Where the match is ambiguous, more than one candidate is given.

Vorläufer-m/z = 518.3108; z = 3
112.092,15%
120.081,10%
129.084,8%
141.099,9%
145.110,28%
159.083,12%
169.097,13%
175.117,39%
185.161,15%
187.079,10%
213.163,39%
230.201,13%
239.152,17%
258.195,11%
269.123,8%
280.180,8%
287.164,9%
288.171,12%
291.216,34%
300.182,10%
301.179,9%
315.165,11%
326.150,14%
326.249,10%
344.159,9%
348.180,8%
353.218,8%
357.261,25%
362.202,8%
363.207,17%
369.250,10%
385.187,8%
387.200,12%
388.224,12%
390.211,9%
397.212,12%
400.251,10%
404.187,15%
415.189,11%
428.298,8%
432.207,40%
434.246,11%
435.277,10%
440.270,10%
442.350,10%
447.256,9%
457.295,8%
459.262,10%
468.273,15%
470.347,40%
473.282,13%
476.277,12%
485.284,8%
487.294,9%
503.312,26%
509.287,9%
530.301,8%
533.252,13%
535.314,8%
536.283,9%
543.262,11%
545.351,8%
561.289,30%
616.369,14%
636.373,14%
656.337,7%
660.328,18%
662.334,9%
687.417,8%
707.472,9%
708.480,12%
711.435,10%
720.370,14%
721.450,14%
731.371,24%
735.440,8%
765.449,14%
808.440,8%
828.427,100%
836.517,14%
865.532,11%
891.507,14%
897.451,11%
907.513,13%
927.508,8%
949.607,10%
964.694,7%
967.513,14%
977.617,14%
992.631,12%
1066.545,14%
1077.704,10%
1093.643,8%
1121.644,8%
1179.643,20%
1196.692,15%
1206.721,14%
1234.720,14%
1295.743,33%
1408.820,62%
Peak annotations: cleaved tag (145.110); y1 (175.117); a1 (230.201); b1 (258.195); y3-NH3 (344.159); b2 (357.261); y4-NH3 (415.189); a3 (442.350); b3 (470.347); y5-H2O (543.262); y6 (660.328); b5-NH3 (708.480); y7 (731.371); y8 (828.427); y9-NH3 (967.513); y10-NH3 (1066.545); y11-NH3 (1179.643); y11 (1196.692); y12 (1295.743)
Peptide: [iTRAQ4plex]-LVLVRPAVEAGER (prob. 99%)
Molecular formula: C66[13C]3H121N20[15N]O19
Mass error: -7.3 ppm
Explained intensity: 30%

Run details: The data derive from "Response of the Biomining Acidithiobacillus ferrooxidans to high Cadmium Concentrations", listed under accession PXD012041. Organism of origin: Acidithiobacillus ferrooxidans ATCC 53993. Conditions of this sample: strain: ATCC 53993; material: cells; itraq mix: control (114), adapted to 100 mM CdSO4 (115), 60 min shock in 75 mM CdSO4 (116). For digestion, trypsin was used. Run on TripleTOF 5600.